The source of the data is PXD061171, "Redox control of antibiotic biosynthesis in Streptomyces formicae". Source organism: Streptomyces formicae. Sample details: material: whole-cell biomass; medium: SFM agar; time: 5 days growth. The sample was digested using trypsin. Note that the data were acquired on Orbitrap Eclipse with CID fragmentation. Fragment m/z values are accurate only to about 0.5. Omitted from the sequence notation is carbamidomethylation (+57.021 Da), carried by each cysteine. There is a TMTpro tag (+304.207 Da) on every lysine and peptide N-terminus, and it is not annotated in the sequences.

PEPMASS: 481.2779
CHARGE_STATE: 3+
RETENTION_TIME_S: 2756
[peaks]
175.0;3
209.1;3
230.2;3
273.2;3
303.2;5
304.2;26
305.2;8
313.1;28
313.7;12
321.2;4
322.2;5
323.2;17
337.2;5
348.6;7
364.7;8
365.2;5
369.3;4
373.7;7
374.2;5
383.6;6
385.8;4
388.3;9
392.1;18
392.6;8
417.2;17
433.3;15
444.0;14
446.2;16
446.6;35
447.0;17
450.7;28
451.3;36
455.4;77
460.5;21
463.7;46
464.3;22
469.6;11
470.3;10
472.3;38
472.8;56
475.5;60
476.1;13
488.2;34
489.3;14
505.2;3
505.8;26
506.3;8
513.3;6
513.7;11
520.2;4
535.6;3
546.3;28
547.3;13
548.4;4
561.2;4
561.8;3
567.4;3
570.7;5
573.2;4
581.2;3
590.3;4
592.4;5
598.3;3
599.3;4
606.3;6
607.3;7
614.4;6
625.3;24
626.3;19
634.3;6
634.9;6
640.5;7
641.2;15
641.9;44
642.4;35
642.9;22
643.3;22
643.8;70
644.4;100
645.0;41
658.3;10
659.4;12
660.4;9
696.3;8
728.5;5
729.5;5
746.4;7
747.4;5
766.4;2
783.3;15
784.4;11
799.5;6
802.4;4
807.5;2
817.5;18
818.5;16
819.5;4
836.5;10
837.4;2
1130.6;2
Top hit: QLLSAHANGAR
Confidence: 0.99
Runners-up: -
Molecular formula: C55[13C]7H105N19[15N]2O18
Theoretical neutral mass: 1440.8122 Da
Bonds covered: 9 of 10
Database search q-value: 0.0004
Protein match: Integrin-like protein (KY5_4226c, A0A291QCP1)
Protein positions: 116-126
Neutral mass: 1440.812 Da
Peak labels:
* 175.0 = y1 +R
* 303.2 = y3 +GA
* 417.2 = y4 +N
* 488.2 = y5 +A
* 625.3 = y6 +H
* 313.1 = y6(2+)
* 696.3 = y7 +A
* 783.3 = y8 +S
* 392.1 = y8(2+)
* 505.8 = y10(2+) +LL
* 433.3 = b1 +Q
* 546.3 = b2 +L
* 659.4 = b3 +L
* 746.4 = b4 +S
* 817.5 = b5 +A
* 513.7 = b7(2+) +HA
* 634.3 = b10(2+) +NGA
* 642.4 = b3-NH3
* 728.5 = b4-H2O
* 799.5 = b5-H2O
* 475.5 = prec-H2O(3+)
* 489.3 = y5 iso1
* 547.3 = b2 iso1